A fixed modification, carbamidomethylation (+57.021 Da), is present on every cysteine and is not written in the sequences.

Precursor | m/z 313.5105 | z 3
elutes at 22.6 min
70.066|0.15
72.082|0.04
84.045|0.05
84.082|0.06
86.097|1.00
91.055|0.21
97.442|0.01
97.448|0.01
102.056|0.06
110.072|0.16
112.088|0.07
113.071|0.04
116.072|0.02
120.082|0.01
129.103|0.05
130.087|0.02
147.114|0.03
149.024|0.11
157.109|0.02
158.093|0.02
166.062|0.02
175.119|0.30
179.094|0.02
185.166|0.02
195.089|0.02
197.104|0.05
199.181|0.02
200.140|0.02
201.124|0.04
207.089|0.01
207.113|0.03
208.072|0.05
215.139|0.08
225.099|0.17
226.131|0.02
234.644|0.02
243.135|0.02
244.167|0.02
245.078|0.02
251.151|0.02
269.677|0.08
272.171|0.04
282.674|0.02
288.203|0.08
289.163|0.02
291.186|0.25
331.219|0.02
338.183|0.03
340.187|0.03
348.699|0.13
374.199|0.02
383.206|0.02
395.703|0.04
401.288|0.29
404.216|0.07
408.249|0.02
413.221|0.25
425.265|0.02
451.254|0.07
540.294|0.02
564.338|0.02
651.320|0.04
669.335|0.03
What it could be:
1. LEDLHRR [0.99]
Modifications: none; Molecular formula: C39H67N15O12; Monoisotopic mass: 937.5094 Da; Precursor error: +0.3 ppm; Intensity explained: 58%; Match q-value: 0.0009; Protein: Spectrin beta chain (Sptbn2, Q68FG2); Protein's organism: Mus musculus; Residues the ladder does not order: none
What each peak is: 86.097 (immonium L/I); 175.119 (y1); 413.221 (y6^2+); 291.186 (y4^2+); 110.072 (immonium H); 348.699 (y5^2+); 215.139 (a2); 404.216 (y6-18^2+); 112.088 (immonium R-17); 451.254 (y3-17); 102.056 (immonium E); 84.045 (immonium E-18); 340.187 (y5-17^2+); 234.644 (y3^2+); 158.093 (y1-17); 282.674 (y4-17^2+); 251.151 (internal LH); 226.131 (y3-17^2+); 245.078 (internal ED); 157.109 (y1-18); 243.135 (b2); 331.219 (y2); 564.338 (y4-17)

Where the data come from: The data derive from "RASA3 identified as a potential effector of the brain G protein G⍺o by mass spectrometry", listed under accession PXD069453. This sample is of Mus musculus origin. Conditions of this sample: material: whole brain lysate immunoprecipitate; treatment: control IgG IP; extract: gel plug in-gel tryptic digest. Enzymatic digestion was performed using trypsin. Peptides were fragmented with HCD and the spectra were recorded on Q Exactive Plus.